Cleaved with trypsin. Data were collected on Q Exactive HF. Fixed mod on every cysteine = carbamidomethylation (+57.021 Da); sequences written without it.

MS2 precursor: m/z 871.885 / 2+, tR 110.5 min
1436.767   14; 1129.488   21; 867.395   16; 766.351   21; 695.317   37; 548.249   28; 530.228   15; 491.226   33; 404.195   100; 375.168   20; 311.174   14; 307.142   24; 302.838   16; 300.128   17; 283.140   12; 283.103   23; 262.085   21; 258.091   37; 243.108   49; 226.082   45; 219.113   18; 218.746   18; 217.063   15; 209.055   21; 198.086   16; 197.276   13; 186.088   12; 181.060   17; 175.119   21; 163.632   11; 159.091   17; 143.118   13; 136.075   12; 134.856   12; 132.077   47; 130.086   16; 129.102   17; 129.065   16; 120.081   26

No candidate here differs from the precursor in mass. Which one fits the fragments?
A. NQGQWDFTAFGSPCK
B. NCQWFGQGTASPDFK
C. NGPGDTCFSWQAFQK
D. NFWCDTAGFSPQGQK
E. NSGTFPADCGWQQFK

A, which is NQGQWDFTAFGSPCK. Matched ions (b and y): 10 for A, 0 for B, 0 for C, 0 for D and 0 for E.

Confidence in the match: very high
Fragment assignments: [(307.142, "y2"), (404.195, "y3"), (491.226, "y4"), (548.249, "y5"), (695.317, "y6"), (766.351, "y7"), (867.395, "y8"), (1129.488, "y10"), (243.108, "b2"), (300.128, "b3"), (129.102, "y1-H2O"), (130.086, "y1-NH3"), (375.168, "y7-NH3 2+"), (226.082, "b2-NH3"), (283.103, "b3-NH3"), (186.088, "internal-QG"), (219.113, "internal-AF"), (258.091, "internal-PC"), (120.081, "imm. F"), (159.091, "imm. W")]